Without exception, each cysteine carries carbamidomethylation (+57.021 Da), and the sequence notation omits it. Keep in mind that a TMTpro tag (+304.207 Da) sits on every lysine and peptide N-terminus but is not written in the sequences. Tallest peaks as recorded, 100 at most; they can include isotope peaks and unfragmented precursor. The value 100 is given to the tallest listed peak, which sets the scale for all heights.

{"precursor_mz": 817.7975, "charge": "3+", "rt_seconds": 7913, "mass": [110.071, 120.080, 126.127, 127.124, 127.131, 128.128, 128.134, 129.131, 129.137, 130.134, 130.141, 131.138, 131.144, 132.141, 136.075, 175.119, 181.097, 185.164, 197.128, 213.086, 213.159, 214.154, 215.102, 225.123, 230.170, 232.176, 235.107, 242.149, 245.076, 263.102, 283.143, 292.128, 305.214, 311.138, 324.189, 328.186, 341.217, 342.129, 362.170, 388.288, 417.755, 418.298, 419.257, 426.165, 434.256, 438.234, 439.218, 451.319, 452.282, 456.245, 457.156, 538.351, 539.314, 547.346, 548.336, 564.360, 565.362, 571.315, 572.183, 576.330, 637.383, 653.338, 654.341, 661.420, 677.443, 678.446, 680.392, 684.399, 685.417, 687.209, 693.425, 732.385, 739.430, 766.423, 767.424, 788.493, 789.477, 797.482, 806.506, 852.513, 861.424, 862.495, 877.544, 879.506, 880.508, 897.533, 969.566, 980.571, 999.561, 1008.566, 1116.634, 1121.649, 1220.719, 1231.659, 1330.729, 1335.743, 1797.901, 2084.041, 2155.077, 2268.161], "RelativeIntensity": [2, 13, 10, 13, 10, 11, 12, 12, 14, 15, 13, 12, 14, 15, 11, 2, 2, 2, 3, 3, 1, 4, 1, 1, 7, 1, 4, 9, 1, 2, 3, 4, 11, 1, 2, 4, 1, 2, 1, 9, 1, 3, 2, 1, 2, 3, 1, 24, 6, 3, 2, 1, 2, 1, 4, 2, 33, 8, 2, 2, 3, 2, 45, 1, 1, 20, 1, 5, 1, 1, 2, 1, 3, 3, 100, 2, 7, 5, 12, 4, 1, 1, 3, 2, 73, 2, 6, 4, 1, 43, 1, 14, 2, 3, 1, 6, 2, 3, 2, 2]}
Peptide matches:
- FSDLIQLVDFYQLNK (0.99)
Share of listed intensity explained: 86% | Cleavages seen: 14 of 14 | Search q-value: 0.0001 | Taxon: Mus musculus | Residues whose order the peaks leave open: none
Fragment ions: 767.424 is b4, 880.508 is b5, 654.341 is b3, 1008.566 is b6, 565.362 is y2, 451.319 is y1, 678.446 is y3, 130.134 is tag reporter, 132.141 is tag reporter, 129.137 is tag reporter, 131.144 is tag reporter, 1121.649 is b7, 130.141 is tag reporter, 120.080 is immonium F, 127.124 is tag reporter, 131.138 is tag reporter, 129.131 is tag reporter, 128.134 is tag reporter, 806.506 is y4, 136.075 is immonium Y, 128.128 is tag reporter, 305.214 is tag ion, 126.127 is tag reporter, 127.131 is tag reporter, 242.149 is int. IQ, 789.477 is y4-NH3, 1335.743 is b9, 969.566 is y5, 452.282 is b1, 548.336 is y2-NH3, 852.513 is a5, 292.128 is int. YQ, 980.571 is a6, 214.154 is int. IQ-CO, 328.186 is int. LVD, 235.107 is int. DF-CO, 739.430 is a4, 1231.659 is y7, 456.245 is int. QLVD, 283.143 is int. FY-CO, 185.164 is int. LV-CO, 539.314 is b2, 263.102 is int. DF, 1220.719 is b8, 788.493 is y4-H2O, 661.420 is y3-NH3, 311.138 is int. FY, 213.159 is int. LV, 1116.634 is y6, 215.102 is int. VD, 862.495 is b5-H2O, 1330.729 is y8, 341.217 is int. QLV, 362.170 is int. VDF, 426.165 is int. DFY

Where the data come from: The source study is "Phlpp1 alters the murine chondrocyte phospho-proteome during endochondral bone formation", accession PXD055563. The sample was sourced from Mus musculus. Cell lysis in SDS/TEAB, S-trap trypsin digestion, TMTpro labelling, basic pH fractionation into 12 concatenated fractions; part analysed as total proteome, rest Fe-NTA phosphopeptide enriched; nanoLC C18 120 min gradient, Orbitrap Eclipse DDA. Experimental condition: material: chondrocytes; extract: total protein (unenriched); fraction: 10. The proteins underwent trypsin digestion.